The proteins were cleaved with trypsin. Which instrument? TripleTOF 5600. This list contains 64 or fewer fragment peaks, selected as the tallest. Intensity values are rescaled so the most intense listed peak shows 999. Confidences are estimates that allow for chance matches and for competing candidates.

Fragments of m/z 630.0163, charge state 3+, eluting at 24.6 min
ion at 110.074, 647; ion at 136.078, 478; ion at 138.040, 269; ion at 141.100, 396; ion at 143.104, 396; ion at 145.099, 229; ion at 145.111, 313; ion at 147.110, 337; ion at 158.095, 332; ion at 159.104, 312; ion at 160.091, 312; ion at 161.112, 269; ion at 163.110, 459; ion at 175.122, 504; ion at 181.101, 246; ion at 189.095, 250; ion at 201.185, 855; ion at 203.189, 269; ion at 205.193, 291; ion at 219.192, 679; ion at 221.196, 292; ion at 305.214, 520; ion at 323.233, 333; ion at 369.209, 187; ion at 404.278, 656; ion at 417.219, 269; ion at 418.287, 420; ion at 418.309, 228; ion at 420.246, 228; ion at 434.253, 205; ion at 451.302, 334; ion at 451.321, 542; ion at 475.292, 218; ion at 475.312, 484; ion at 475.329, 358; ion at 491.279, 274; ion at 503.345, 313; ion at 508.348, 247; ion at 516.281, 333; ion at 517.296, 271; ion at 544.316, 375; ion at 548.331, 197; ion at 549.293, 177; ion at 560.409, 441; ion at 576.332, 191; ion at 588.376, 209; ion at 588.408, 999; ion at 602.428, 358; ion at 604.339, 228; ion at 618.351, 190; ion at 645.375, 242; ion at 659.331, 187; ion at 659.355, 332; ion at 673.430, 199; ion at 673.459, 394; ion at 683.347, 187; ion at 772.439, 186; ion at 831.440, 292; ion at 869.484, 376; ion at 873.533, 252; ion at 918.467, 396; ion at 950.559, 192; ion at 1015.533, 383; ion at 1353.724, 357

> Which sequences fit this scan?
* (+304.21)-IGLPTSPSSLDVQNR (prob. 99%)

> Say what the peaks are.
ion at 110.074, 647 [n/a]; ion at 136.078, 478 [n/a]; ion at 138.040, 269 [n/a]; ion at 141.100, 396 [n/a]; ion at 143.104, 396 [n/a]; ion at 145.099, 229 [n/a]; ion at 145.111, 313 [n/a]; ion at 147.110, 337 [n/a]; ion at 158.095, 332 [y1-NH3]; ion at 159.104, 312 [n/a]; ion at 160.091, 312 [n/a]; ion at 161.112, 269 [n/a]; ion at 163.110, 459 [n/a]; ion at 175.122, 504 [y1]; ion at 181.101, 246 [n/a]; ion at 189.095, 250 [n/a]; ion at 201.185, 855 [n/a]; ion at 203.189, 269 [n/a]; ion at 205.193, 291 [n/a]; ion at 219.192, 679 [n/a]; ion at 221.196, 292 [n/a]; ion at 305.214, 520 [whole tag]; ion at 323.233, 333 [n/a]; ion at 369.209, 187 [n/a]; ion at 404.278, 656 [n/a]; ion at 417.219, 269 [y3]; ion at 418.287, 420 [n/a]; ion at 418.309, 228 [n/a]; ion at 420.246, 228 [n/a]; ion at 434.253, 205 [n/a]; ion at 451.302, 334 [n/a]; ion at 451.321, 542 [n/a]; ion at 475.292, 218 [n/a]; ion at 475.312, 484 [b2]; ion at 475.329, 358 [n/a]; ion at 491.279, 274 [n/a]; ion at 503.345, 313 [n/a]; ion at 508.348, 247 [n/a]; ion at 516.281, 333 [y4]; ion at 517.296, 271 [n/a]; ion at 544.316, 375 [n/a]; ion at 548.331, 197 [n/a]; ion at 549.293, 177 [n/a]; ion at 560.409, 441 [a3]; ion at 576.332, 191 [n/a]; ion at 588.376, 209 [n/a]; ion at 588.408, 999 [b3]; ion at 602.428, 358 [n/a]; ion at 604.339, 228 [n/a]; ion at 618.351, 190 [n/a]; ion at 645.375, 242 [n/a]; ion at 659.331, 187 [n/a]; ion at 659.355, 332 [n/a]; ion at 673.430, 199 [n/a]; ion at 673.459, 394 [n/a]; ion at 683.347, 187 [n/a]; ion at 772.439, 186 [n/a]; ion at 831.440, 292 [y7]; ion at 869.484, 376 [n/a]; ion at 873.533, 252 [b6]; ion at 918.467, 396 [y8]; ion at 950.559, 192 [n/a]; ion at 1015.533, 383 [y9]; ion at 1353.724, 357 [n/a]

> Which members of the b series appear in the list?
b2, b3 and b6.

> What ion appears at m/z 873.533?
The ion b6 accounts for m/z 873.533: the first 6 residues (IGLPTS), charge 1+.

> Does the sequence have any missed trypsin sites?
Count: 0.